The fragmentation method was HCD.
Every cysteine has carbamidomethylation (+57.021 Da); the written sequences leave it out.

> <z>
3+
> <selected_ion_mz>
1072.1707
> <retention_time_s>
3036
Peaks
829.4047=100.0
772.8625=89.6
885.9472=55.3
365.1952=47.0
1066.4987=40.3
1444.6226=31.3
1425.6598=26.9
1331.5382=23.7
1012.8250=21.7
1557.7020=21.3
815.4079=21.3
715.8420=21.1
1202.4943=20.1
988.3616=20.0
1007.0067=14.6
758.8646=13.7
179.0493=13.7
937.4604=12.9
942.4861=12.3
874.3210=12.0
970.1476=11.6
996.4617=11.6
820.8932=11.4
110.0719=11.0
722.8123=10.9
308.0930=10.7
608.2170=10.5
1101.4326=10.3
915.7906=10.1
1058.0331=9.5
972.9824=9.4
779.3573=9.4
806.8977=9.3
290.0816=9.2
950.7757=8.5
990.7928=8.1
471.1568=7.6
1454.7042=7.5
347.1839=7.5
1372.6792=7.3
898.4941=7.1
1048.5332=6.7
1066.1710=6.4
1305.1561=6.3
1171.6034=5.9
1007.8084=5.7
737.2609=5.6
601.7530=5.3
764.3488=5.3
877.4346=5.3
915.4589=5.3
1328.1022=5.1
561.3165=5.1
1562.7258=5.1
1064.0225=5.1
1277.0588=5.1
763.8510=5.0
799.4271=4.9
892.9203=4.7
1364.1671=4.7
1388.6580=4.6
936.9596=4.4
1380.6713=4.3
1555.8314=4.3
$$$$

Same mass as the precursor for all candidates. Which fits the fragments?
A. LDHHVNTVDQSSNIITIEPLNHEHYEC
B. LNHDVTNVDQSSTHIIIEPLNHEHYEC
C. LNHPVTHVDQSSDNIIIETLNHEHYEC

Option: C; peptide: LNHPVTHVDQSSDNIIIETLNHEHYEC. Matching b and y ions: 9 for A, 12 for B and 27 for C.

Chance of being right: 99%
Identified fragments:
mz,ion
110.0719,imm H
179.0493,y1
290.0816,y2-H2O
308.0930,y2
347.1839,b3-H2O
365.1952,b3
471.1568,y3
561.3165,b5
601.7530,y9²⁺
608.2170,y4
715.8420,b13²⁺
722.8123,y11²⁺
737.2609,y5
763.8510,b14-H2O²⁺
764.3488,b14-NH3²⁺
772.8625,b14²⁺
779.3573,y12²⁺
799.4271,b7
820.8932,b15-NH3²⁺
829.4047,b15²⁺
874.3210,y6
877.4346,b16-NH3²⁺
885.9472,b16²⁺
892.9203,y14²⁺
898.4941,b8
942.4861,b17²⁺
950.7757,y24³⁺
988.3616,y7
996.4617,y25³⁺
1007.0067,b18²⁺
1048.5332,b19-H2O²⁺
1066.1710,precursor-H2O³⁺
1066.4987,precursor-NH3³⁺
1202.4943,y9
1331.5382,y10
1364.1671,b24-NH3²⁺
1372.6792,b24²⁺
1425.6598,y24²⁺
1444.6226,y11
1557.7020,y12